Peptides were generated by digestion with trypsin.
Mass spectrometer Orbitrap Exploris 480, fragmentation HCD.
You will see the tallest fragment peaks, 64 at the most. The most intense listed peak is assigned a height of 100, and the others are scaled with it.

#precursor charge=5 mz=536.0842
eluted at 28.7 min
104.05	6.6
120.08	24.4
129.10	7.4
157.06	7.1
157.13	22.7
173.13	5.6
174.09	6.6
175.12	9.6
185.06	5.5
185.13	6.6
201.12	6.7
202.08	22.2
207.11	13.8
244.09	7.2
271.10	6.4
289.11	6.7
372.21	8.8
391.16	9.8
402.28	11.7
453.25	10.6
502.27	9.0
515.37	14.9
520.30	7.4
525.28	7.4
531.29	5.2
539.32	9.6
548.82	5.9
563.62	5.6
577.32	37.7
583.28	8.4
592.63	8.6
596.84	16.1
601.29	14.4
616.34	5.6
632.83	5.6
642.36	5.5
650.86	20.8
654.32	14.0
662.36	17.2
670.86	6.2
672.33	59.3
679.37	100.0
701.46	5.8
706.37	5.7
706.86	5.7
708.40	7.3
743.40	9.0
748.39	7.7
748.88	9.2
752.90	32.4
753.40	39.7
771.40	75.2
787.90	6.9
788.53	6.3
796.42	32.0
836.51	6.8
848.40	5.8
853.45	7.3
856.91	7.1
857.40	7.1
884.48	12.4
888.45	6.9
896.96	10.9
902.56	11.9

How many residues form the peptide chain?
It has 25 residues.

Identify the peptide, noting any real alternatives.
1. ETRVDAVLSNSFGFGGHNSSVIVKR, 0.99

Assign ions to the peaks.
679.37 -> y13^2, 771.40 -> b7, 672.33 -> b6, 577.32 -> y11^2, 752.90 -> y14^2, 796.42 -> y15^2, 120.08 -> immonium F, 202.08 -> int SN, 650.86 -> y12^2, 515.37 -> y4, 601.29 -> b5, 654.32 -> b6-H2O, 884.48 -> b8, 402.28 -> y3, 896.96 -> y17^2, 453.25 -> y13^3, 175.12 -> y1, 502.27 -> y14^3, 743.40 -> a7, 583.28 -> b5-H2O, 520.30 -> y9^2, 853.45 -> y16^2, 787.90 -> y15-NH3^2, 888.45 -> y17-NH3^2, 289.11 -> int SNS, 201.12 -> int LS, 174.09 -> int SN-CO, 271.10 -> int SNS-H2O, 670.86 -> y13-NH3^2, 548.82 -> y10^2, 701.46 -> y6, 173.13 -> int LS-CO

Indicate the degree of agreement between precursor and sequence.
The computed m/z is 536.0829; the error is therefore +2.5 ppm.

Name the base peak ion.
The peak at m/z 679.37 is assigned to y13^2, which represents the last 13 residues (GFGGHNSSVIVKR), charge 2+.

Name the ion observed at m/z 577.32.
The peak at m/z 577.32 is y11^2: the last 11 residues (GGHNSSVIVKR), charge 2+.

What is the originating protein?
3-oxoacyl-[acyl-carrier-protein] synthase 2 (Amuc_1327, B2UKM8), residues 389 to 413.